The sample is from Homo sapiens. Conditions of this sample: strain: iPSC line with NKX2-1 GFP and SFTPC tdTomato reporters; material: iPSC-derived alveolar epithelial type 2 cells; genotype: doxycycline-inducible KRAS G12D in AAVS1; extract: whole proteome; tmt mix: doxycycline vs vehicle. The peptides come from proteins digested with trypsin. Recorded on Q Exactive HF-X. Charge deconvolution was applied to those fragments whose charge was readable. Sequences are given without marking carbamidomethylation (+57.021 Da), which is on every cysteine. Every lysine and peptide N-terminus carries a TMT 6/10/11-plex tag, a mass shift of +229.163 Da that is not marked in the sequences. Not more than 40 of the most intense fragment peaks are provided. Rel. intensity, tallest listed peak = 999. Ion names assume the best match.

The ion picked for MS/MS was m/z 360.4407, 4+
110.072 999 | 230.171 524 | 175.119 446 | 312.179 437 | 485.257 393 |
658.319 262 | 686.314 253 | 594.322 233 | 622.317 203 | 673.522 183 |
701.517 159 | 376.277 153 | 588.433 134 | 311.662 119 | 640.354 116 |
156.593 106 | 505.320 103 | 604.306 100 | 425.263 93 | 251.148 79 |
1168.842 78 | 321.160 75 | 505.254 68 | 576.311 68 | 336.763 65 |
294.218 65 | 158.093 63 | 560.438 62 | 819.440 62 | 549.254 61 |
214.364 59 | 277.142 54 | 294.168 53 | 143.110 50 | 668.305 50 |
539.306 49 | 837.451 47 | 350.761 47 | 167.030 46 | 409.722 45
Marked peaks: 175.119 -> y1, 312.179 -> y2, 156.593 -> y2++, 425.263 -> y3, 539.306 -> y4, 640.354 -> y5, 549.254 -> b3, 686.314 -> b4, 158.093 -> y1-NH3, 294.168 -> y2-H2O, 485.257 -> b3-CH4SO, 622.317 -> b4-CH4SO, 668.305 -> b4-H2O, 658.319 -> a4, 110.072 -> H immonium, 230.171 -> whole tag
Leading candidate: M[+15.9949]GDHLTNLHR (0.99)
Modifications: oxidation on M1
Formula: C57[13C]4H100N19[15N]O18S
Calculated monoisotopic mass: 1437.7350 Da
Precursor mass error: -0.9 ppm
Intensity explained: 66%
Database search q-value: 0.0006
Source protein: Ferritin light chain (FTL, P02792)
Species: Homo sapiens
Neutral mass: 1437.734 Da